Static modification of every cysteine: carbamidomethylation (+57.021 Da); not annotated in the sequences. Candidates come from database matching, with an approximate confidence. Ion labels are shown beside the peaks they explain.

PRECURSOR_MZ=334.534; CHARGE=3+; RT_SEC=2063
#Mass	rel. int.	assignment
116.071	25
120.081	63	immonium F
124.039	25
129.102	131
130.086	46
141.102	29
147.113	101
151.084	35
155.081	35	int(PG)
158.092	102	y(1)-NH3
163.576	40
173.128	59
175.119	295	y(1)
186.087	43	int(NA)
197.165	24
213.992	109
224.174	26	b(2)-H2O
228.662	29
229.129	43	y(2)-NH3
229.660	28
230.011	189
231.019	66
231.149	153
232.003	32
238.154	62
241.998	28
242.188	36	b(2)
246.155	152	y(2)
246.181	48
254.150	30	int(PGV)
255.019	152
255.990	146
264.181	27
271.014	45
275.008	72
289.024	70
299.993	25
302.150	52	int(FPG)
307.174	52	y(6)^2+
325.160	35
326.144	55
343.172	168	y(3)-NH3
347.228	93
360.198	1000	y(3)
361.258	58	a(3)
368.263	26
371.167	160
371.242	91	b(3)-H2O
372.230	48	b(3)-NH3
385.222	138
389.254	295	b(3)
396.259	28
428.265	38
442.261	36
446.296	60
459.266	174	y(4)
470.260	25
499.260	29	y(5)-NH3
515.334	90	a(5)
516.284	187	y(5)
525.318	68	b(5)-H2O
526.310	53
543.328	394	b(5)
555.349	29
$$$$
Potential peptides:
1. KIFPGVNAR [0.99]
Modified residues: none
Intensity explained: 58%
Taxon: Homo sapiens

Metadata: Species: Homo sapiens. The peptide ions were fragmented by HCD.